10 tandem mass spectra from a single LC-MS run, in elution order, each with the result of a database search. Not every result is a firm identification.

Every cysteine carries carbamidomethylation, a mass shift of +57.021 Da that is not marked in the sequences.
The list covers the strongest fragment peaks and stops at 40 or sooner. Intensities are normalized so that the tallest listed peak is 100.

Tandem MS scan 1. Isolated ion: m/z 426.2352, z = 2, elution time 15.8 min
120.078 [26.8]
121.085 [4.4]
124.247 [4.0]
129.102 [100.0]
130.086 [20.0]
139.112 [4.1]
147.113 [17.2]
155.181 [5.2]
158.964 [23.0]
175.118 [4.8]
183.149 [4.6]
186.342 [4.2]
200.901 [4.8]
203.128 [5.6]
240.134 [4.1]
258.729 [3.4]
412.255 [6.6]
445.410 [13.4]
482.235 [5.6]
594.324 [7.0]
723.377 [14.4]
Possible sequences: no confident match

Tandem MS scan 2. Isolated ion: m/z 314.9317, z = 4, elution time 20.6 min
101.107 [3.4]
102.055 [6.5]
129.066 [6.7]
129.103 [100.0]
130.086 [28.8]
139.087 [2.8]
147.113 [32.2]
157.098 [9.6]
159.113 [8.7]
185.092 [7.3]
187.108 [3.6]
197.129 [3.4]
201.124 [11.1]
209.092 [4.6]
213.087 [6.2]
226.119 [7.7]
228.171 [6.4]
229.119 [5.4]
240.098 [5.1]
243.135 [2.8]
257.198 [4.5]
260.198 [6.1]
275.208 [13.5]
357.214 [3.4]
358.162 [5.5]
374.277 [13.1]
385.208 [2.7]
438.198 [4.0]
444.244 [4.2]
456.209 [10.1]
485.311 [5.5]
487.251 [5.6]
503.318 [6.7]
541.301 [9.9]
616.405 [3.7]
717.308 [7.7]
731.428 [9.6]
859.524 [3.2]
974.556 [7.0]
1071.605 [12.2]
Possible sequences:
  QGPM[+15.9949]LLLVNGAK (20%)
  LDEKYYAIIK via the M+1 peak (10%)
Different peptides fit this precursor.
Fragment assignments, taking the likeliest candidate:
* 101.107 = imm K
* 129.103 = y1-18
* 130.086 = y1-17
* 147.113 = y1
* 201.124 = y2-17
* 974.556 = y9
* 1071.605 = y10
Apparently also in the isolation window: VSPDKDLEVKK, 4+, precursor 315.18. Ions: b2 187.108, y2 275.208, y3 374.277, y4 503.318, y5 616.405, y6 731.428, y7 859.524

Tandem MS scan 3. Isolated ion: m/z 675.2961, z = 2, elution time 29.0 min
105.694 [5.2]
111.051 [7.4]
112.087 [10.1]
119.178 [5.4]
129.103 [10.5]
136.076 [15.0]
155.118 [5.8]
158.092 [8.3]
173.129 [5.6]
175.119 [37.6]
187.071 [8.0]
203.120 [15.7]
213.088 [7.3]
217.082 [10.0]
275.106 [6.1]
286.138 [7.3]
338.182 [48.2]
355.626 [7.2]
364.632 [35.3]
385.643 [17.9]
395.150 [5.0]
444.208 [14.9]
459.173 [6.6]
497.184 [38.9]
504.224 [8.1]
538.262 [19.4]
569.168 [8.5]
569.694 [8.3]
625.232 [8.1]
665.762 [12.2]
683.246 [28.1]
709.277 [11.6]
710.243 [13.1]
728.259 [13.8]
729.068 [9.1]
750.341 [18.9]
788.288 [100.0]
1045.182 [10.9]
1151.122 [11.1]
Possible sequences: unidentified

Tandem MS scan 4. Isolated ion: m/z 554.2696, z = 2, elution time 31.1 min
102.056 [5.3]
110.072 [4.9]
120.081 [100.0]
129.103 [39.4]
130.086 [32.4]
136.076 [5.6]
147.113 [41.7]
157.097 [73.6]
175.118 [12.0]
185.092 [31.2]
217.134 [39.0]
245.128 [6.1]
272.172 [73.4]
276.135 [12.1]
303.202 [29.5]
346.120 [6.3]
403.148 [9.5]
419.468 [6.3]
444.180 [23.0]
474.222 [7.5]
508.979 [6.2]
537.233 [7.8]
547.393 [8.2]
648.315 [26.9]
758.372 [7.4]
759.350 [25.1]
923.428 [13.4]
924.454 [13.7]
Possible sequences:
  SPFQTEDGVK (75%)
Fragment assignments:
* 102.056 = imm E
* 120.081 = imm F
* 129.103 = y1-18
* 130.086 = y1-17
* 147.113 = y1
* 157.097 = a2
* 185.092 = b2
* 217.134 = int. PF-28
* 245.128 = int. PF
* 276.135 = int. FQ
* 303.202 = y3
* 403.148 = int. TEDG
* 648.315 = y6
* 758.372 = y7-18
* 759.350 = y7-17
* 923.428 = y8

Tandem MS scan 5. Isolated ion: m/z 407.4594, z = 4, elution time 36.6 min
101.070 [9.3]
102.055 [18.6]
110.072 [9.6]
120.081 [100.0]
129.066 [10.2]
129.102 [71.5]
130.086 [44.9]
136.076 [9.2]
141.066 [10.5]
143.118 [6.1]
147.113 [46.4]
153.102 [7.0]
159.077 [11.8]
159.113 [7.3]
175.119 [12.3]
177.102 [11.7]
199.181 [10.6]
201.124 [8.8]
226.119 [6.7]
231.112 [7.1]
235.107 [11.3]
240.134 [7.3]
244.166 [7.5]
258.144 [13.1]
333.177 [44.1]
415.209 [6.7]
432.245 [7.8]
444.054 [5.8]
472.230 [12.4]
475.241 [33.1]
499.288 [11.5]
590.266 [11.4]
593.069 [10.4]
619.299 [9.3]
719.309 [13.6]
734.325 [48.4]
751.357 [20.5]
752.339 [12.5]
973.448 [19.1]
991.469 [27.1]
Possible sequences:
  EFRGFDKEVSVGEK (90%)
Precursor error: +2.2 ppm
Explained intensity: 62%
Bond coverage: 4 of 13
Fragment assignments:
* 102.055 = a1
* 120.081 = imm F
* 129.102 = y1-18
* 130.086 = y1-17
* 147.113 = y1
* 258.144 = y2-18
* 333.177 = y3
* 415.209 = b3-18
* 432.245 = y4
* 472.230 = b4-18
* 619.299 = b5-18
* 734.325 = b6-18
* 752.339 = b6
* 991.469 = b8-18

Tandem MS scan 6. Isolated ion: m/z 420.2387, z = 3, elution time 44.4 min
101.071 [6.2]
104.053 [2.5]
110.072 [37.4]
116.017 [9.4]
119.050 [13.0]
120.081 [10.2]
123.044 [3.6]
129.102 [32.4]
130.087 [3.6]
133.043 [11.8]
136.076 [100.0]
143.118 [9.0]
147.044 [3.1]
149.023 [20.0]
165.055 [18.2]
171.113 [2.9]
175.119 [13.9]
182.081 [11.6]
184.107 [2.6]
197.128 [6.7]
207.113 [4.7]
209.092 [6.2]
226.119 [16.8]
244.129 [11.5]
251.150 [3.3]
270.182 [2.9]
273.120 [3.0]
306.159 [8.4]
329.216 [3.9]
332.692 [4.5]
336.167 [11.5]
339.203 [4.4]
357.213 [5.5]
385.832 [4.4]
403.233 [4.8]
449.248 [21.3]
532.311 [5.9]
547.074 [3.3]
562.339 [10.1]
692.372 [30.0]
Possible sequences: not identified

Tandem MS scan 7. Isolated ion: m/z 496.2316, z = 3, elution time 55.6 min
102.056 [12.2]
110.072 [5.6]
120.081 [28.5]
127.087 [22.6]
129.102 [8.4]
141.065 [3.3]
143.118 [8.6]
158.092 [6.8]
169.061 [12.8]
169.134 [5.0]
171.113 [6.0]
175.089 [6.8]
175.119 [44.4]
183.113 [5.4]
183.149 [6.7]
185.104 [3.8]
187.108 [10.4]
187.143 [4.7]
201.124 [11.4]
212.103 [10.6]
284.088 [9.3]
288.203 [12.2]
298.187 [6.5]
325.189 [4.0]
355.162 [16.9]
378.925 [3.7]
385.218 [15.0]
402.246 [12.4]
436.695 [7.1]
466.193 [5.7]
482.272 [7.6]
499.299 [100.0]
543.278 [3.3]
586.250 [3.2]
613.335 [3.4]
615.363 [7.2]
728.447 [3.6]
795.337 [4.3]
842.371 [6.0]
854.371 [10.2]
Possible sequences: no reliable match

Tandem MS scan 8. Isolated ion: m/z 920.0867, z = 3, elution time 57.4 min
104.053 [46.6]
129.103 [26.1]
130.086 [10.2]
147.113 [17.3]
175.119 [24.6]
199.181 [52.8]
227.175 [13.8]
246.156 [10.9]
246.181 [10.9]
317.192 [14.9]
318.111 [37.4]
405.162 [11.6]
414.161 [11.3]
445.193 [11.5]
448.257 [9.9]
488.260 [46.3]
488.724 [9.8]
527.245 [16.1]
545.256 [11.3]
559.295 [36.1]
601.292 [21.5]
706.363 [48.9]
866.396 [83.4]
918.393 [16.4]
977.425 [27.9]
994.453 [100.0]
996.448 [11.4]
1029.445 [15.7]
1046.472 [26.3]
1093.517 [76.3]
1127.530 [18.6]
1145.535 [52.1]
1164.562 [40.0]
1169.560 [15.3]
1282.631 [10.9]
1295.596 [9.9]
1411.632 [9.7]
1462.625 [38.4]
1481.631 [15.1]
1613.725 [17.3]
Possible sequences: no reliable match
Some peaks fit a peptide that may have been co-isolated: ETSNIKDGSNVMADMAVQCFAGNAAR, 3+, precursor 919.75. Ions: y1 175.119, y2 246.156, y3 317.192, y5 488.260, b5 545.256, y6 559.295, y7 706.363, y8 866.396, y9 994.453, b10 1046.472, y10 1093.517, y11 1164.562, y12 1295.596

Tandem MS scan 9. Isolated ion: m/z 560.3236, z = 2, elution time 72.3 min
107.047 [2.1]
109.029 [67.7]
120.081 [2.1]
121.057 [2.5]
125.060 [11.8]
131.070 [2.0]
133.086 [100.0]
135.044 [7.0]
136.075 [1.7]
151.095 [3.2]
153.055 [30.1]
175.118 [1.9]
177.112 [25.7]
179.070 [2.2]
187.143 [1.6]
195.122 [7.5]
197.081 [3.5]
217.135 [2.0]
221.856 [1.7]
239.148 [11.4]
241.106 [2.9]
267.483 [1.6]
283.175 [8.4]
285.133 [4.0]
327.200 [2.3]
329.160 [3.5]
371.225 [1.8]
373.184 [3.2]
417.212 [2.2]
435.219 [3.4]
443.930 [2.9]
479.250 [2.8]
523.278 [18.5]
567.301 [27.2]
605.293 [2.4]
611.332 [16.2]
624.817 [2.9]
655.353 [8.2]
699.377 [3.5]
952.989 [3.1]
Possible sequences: unassigned

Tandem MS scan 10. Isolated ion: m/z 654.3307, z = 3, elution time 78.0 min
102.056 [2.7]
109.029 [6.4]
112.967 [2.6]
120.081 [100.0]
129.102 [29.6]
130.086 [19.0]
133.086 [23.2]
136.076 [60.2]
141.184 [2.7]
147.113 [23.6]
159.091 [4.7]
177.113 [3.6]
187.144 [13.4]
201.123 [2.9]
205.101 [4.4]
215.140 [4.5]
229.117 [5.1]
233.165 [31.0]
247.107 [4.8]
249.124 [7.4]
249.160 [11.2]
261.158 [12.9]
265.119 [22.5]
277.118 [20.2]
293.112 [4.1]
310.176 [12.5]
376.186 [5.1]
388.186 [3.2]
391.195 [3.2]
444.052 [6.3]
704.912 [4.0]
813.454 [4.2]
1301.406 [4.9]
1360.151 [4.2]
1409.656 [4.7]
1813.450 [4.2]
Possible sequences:
  IFEYLDGYFKDFIYK (80%)
Fragment assignments:
* 102.056 = imm E
* 120.081 = imm F
* 129.102 = y1-18
* 130.086 = y1-17
* 136.076 = imm Y
* 147.113 = y1
* 201.123 = int. LD-28
* 229.117 = int. LD
* 233.165 = a2
* 249.124 = int. FE-28
* 261.158 = b2
* 265.119 = int. EY-28
* 277.118 = int. FE
* 293.112 = int. EY
* 310.176 = y2
* 376.186 = int. DFI
* 391.195 = int. FKD
* 813.454 = y6

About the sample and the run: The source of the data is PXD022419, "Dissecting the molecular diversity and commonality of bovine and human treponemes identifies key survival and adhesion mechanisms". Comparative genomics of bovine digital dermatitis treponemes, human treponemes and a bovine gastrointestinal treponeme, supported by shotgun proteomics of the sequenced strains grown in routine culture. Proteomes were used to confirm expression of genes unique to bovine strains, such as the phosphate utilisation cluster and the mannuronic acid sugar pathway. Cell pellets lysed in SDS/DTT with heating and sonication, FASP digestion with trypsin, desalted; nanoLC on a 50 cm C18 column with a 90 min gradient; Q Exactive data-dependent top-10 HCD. Conditions of this sample: material: cell pellet. The digestion used trypsin. Instrument | Q Exactive.